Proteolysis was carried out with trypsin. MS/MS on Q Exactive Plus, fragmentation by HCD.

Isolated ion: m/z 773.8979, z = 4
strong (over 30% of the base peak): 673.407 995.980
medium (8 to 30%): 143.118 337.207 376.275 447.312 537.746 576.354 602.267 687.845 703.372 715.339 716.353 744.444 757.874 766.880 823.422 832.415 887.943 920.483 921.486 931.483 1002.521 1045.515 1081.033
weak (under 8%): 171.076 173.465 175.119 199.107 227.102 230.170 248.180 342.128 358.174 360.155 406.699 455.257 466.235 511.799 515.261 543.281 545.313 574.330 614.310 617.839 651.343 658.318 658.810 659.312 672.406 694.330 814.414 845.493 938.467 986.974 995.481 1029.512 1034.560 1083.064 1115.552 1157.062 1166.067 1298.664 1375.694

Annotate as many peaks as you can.
376.28 = y1 +K(tmt), 447.31 = y2 +A, 576.35 = y3 +E, 673.41 = y4 +P, 337.21 = y4++, 744.44 = y5 +A, 845.49 = y6 +T, 1029.51 = b7, 515.26 = b7++, 614.31 = b9++ +PT, 687.85 = b10++ +F, 716.35 = b11++ +G, 766.88 = b12++ +T, 823.42 = b13++ +L, 887.94 = b14++ +E, 938.47 = b15++ +T, 995.98 = b16++ +D, 1045.52 = b17++ +V, 1081.03 = b18++ +A, 651.34 = y11-NH3++, 757.87 = b12-H2O++, 814.41 = b13-H2O++, 986.97 = b16-H2O++, 1115.55 = b19-H2O++, 1166.07 = b20-H2O++, 199.11 = int. PT, 227.10 = int. PE, 230.17 = cleaved tag

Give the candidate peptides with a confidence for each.
(tmt)-DNIGERDPTFGTLETDVASTAPEAK(tmt), probability 0.99

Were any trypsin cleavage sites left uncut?
missed=1; after R6.

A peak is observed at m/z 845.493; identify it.
At m/z 845.493: y6, corresponding to the last 6 residues (TAPEAK), charge 1+.

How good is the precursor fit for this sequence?
Theory gives m/z 773.9002; the error is then -2.9 ppm.

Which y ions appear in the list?
y1, y2, y3, y4, y5 and y6.